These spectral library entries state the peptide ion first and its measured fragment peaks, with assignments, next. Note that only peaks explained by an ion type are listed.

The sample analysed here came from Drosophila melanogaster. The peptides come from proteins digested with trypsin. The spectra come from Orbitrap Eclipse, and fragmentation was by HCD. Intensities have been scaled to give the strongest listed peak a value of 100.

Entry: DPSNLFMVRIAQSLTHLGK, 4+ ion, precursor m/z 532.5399
- m/z: 800.951 Int.: 100 y14(2+)
- m/z: 792.444 Int.: 17 y14-NH3(2+)
- m/z: 755.440 Int.: 24 y7
- m/z: 727.417 Int.: 80 y13(2+)
- m/z: 718.408 Int.: 22 y13-H2O(2+)
- m/z: 662.399 Int.: 30 y12(2+) isotope
- m/z: 661.899 Int.: 29 y12(2+)
- m/z: 612.364 Int.: 16 y11(2+)
- m/z: 555.324 Int.: 57 y5
- m/z: 454.276 Int.: 26 y4
- m/z: 317.219 Int.: 28 y3
- m/z: 300.119 Int.: 20 b3
- m/z: 282.108 Int.: 18 b3-H2O
- m/z: 213.087 Int.: 28 b2
- m/z: 204.134 Int.: 26 y2
- m/z: 202.082 Int.: 51 internal-SN
- m/z: 185.092 Int.: 84 a2
ID confidence: 0.99

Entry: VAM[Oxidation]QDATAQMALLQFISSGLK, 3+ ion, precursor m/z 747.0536
- m/z: 1176.699 Int.: 31 y11
- m/z: 1134.492 Int.: 26 b11
- m/z: 1105.661 Int.: 53 y10
- m/z: 992.577 Int.: 81 y9
- m/z: 932.414 Int.: 70 b9
- m/z: 879.493 Int.: 100 y8
- m/z: 862.467 Int.: 29 y8-NH3
- m/z: 751.434 Int.: 89 y7
- m/z: 733.319 Int.: 23 b7
- m/z: 632.270 Int.: 19 b6
- m/z: 604.366 Int.: 45 y6
- m/z: 491.282 Int.: 52 y5
- m/z: 404.249 Int.: 21 y4
- m/z: 242.150 Int.: 18 internal-LQ
ID confidence: 0.99

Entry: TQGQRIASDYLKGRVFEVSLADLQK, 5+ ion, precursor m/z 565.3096
- m/z: 975.515 Int.: 22 b17(2+)
- m/z: 957.476 Int.: 22 b9
- m/z: 910.999 Int.: 15 b16(2+)
- m/z: 795.455 Int.: 37 y14(2+)
- m/z: 774.436 Int.: 54 y7
- m/z: 731.409 Int.: 27 y13(2+)
- m/z: 712.712 Int.: 15 b19(3+)
- m/z: 687.404 Int.: 33 y6
- m/z: 650.679 Int.: 22 b17(3+)
- m/z: 622.689 Int.: 13 y16(3+)
- m/z: 574.319 Int.: 100 y5
- m/z: 503.283 Int.: 38 y4
- m/z: 388.256 Int.: 34 y3
- m/z: 275.172 Int.: 17 y2
- m/z: 258.145 Int.: 25 y2-NH3
- m/z: 257.161 Int.: 14 y2-H2O
- m/z: 230.114 Int.: 27 b2
- m/z: 201.124 Int.: 20 internal-SL
- m/z: 173.129 Int.: 18 internal-SL-CO
ID confidence: 0.99

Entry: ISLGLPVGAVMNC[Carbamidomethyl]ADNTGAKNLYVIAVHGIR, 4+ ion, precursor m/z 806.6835
- m/z: 1272.641 Int.: 81 y24(2+)
- m/z: 1254.731 Int.: 35 y11
- m/z: 1209.115 Int.: 48 y22(2+) isotope
- m/z: 1208.617 Int.: 26 y22(2+)
- m/z: 1159.078 Int.: 99 y21(2+)
- m/z: 1094.058 Int.: 79 y20(2+) isotope
- m/z: 1093.559 Int.: 54 y20(2+)
- m/z: 1036.535 Int.: 31 y19(2+)
- m/z: 1027.601 Int.: 39 y9
- m/z: 914.136 Int.: 96 y26(3+)
- m/z: 864.539 Int.: 55 y8
- m/z: 765.472 Int.: 68 y7
- m/z: 652.388 Int.: 61 y6
- m/z: 482.283 Int.: 44 y4
- m/z: 424.255 Int.: 44 y8-NH3(2+)
- m/z: 371.229 Int.: 100 b4
- m/z: 353.218 Int.: 57 b4-H2O
- m/z: 345.223 Int.: 26 y3
- m/z: 343.233 Int.: 58 a4
- m/z: 325.187 Int.: 59 internal-PVGA
- m/z: 296.197 Int.: 37 b3-H2O
- m/z: 258.145 Int.: 59 internal-SLG
- m/z: 254.149 Int.: 27 internal-PVG
- m/z: 201.123 Int.: 45 b2
- m/z: 197.128 Int.: 50 internal-PV
- m/z: 173.128 Int.: 37 a2
- m/z: 169.133 Int.: 58 internal-PV-CO
ID confidence: 0.99